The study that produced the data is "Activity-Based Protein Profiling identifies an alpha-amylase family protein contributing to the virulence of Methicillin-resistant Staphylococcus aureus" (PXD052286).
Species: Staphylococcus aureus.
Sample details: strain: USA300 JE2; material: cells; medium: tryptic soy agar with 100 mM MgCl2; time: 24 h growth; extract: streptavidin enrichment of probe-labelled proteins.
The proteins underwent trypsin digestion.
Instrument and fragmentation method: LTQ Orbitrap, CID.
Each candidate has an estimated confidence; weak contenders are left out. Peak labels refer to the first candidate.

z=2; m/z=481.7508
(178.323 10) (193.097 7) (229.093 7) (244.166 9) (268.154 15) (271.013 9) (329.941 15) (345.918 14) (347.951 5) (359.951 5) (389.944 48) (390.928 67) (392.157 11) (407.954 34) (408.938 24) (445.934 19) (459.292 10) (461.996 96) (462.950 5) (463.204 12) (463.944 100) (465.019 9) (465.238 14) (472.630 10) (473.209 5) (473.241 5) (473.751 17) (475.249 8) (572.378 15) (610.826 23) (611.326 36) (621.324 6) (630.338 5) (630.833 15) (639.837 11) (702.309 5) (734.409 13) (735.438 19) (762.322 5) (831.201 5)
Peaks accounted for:
244.166 → y2
621.324 → y5
734.409 → y6
229.093 → b2
702.309 → b6-NH3
473.241 → parent-NH3++
Peptide call: NNLDYVPK
Est. probability: 90%
Mods: none
Chemical formula: C43H67N11O14
Calculated monoisotopic mass: 961.4869 Da
Precursor error: +0.2 ppm
Explained intensity: 6%
Bond coverage: 3 of 7
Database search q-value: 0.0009
Protein match: DNA mismatch repair protein MutL (mutL, P65491)
Residues: 334-341
Taxon: Staphylococcus aureus
Precursor neutral mass: 961.487 Da